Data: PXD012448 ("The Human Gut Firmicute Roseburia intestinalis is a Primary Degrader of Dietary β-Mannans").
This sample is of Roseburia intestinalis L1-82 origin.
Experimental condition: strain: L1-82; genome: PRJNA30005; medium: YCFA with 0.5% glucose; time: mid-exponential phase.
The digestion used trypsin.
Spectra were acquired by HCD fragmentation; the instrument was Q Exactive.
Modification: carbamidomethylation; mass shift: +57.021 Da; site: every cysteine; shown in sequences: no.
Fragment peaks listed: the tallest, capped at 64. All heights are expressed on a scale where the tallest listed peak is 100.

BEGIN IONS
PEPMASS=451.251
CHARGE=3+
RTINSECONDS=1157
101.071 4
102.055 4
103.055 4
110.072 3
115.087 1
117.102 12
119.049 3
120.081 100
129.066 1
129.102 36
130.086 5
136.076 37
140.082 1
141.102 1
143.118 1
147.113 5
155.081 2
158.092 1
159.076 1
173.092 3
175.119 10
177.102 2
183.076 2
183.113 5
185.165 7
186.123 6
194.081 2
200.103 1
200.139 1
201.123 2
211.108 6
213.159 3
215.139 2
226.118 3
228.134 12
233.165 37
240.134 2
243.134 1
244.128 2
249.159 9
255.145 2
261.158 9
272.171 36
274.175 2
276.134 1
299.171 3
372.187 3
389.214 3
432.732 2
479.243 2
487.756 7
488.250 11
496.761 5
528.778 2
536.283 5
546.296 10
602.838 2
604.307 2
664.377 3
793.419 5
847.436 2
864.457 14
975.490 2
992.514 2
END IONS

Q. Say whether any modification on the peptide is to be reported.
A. No, none to report.

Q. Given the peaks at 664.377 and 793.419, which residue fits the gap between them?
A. A difference of 129.042 is observed; it matches glutamate (E), residue mass 129.043.

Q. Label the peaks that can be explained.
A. 147.113 y1 +K; 389.214 y3 +QN; 536.283 y4 +F; 664.377 y5 +K; 793.419 y6 +E; 864.457 y7 +A; 432.732 y7^2; 992.514 y8 +Q; 496.761 y8^2; 602.838 y10^2 +IV; 261.158 b2 +FI; 546.296 b9^2; 129.102 y1-H2O; 130.086 y1-NH3; 244.128 y2-NH3; 372.187 y3-NH3; 847.436 y7-NH3; 975.490 y8-NH3; 487.756 y8-H2O^2; 488.250 y8-NH3^2; 233.165 a2; 185.165 int IV-CO; 200.103 int QA; 200.139 int VQ-CO; 213.159 int IV; 228.134 int VQ; 276.134 int FQ; 299.171 int VQA; 101.071 immonium Q; 102.055 immonium E; 120.081 immonium F

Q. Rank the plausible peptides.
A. FIVQAEKFQNK - confident, 99%

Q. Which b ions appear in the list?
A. b2 and b9.

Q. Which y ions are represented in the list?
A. y1, y3, y4, y5, y6, y7, y8 and y10.

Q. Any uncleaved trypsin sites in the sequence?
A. The peptide has 1, after K7.